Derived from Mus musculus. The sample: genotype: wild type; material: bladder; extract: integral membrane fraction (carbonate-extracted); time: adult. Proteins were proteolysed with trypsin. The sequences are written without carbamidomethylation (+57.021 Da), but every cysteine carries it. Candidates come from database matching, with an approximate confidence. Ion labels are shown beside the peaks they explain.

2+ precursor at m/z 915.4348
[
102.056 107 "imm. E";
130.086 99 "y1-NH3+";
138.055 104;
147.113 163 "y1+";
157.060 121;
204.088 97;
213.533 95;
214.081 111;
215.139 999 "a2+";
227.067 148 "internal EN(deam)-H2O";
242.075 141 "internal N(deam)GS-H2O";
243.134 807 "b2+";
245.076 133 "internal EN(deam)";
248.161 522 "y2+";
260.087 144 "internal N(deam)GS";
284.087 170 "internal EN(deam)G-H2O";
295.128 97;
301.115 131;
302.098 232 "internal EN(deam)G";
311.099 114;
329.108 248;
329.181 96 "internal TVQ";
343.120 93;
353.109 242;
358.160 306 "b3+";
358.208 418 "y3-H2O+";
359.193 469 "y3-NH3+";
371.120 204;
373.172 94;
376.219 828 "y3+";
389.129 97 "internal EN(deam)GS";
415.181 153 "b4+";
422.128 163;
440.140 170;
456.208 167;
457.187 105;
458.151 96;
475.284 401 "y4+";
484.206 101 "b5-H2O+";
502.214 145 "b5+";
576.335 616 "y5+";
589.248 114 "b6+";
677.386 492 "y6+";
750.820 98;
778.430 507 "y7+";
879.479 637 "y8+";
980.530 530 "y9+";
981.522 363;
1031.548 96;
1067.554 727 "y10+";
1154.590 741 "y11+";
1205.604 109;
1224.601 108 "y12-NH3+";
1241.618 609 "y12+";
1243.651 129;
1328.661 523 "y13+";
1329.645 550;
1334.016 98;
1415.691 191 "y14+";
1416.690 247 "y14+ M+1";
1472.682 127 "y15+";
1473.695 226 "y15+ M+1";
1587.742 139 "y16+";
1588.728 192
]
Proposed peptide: LEN(deam)GSSSSSTTTTTVQTK - almost certain, 98%
PTMs: deamidation on N3
Calculated mass: 1828.8538 Da
Mass error: +0.7 ppm
Protein: Smoothelin (Smtn, Q921U8)
Neutral mass: 1828.855 Da